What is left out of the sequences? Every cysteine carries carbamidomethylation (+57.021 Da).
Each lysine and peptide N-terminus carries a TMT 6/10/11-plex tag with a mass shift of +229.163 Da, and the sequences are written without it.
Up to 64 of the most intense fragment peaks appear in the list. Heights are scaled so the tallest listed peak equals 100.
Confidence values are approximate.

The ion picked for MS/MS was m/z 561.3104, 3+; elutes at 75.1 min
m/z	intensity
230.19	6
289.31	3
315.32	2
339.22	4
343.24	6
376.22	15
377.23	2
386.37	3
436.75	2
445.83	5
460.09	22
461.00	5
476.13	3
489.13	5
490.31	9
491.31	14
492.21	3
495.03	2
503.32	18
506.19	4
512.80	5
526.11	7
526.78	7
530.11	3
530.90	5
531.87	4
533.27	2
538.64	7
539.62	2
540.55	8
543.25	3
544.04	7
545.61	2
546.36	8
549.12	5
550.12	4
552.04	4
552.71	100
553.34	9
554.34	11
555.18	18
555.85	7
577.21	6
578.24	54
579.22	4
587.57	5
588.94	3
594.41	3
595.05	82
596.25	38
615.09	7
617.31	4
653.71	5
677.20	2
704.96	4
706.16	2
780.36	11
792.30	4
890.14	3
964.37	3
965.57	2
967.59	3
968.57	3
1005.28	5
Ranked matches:
#1 LFSQGQDVSDK | 0.99
Formula: C68[13C]8H122N16[15N]2O24; Theoretical neutral mass: 1680.9088 Da; Precursor mass error: +0.3 ppm; Matched intensity: 41%; Measured neutral mass: 1680.909 Da; Residues whose order the peaks leave open: Q4-D7
Fragment matches:
230.19	6	unassigned
289.31	3	unassigned
315.32	2	a1
339.22	4	unassigned
343.24	6	b1
376.22	15	y1
377.23	2	y1 iso1
386.37	3	unassigned
436.75	2	unassigned
445.83	5	unassigned
460.09	22	unassigned
461.00	5	unassigned
476.13	3	unassigned
489.13	5	unassigned
490.31	9	b2
491.31	14	y2
492.21	3	y2 iso1
495.03	2	unassigned
503.32	18	b7^2
506.19	4	unassigned
512.80	5	unassigned
526.11	7	unassigned
526.78	7	unassigned
530.11	3	unassigned
530.90	5	unassigned
531.87	4	unassigned
533.27	2	unassigned
538.64	7	unassigned
539.62	2	unassigned
540.55	8	unassigned
543.25	3	unassigned
544.04	7	unassigned
545.61	2	unassigned
546.36	8	unassigned
549.12	5	unassigned
550.12	4	unassigned
552.04	4	unassigned
552.71	100	b8^2
553.34	9	y8^2
554.34	11	unassigned
555.18	18	parent-H2O^3
555.85	7	unassigned
577.21	6	unassigned
578.24	54	y3
579.22	4	y3 iso1
587.57	5	unassigned
588.94	3	unassigned
594.41	3	unassigned
595.05	82	unassigned
596.25	38	unassigned
615.09	7	unassigned
617.31	4	unassigned
653.71	5	unassigned
677.20	2	unassigned
704.96	4	unassigned
706.16	2	unassigned
780.36	11	unassigned
792.30	4	unassigned
890.14	3	unassigned
964.37	3	unassigned
965.57	2	unassigned
967.59	3	unassigned
968.57	3	unassigned
1005.28	5	unassigned

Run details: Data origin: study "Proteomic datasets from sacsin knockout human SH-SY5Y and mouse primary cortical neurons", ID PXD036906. This sample is of Mus musculus origin. Protease for the digest: trypsin. Fragmentation method: CID. Fragment m/z values are accurate only to about 0.5.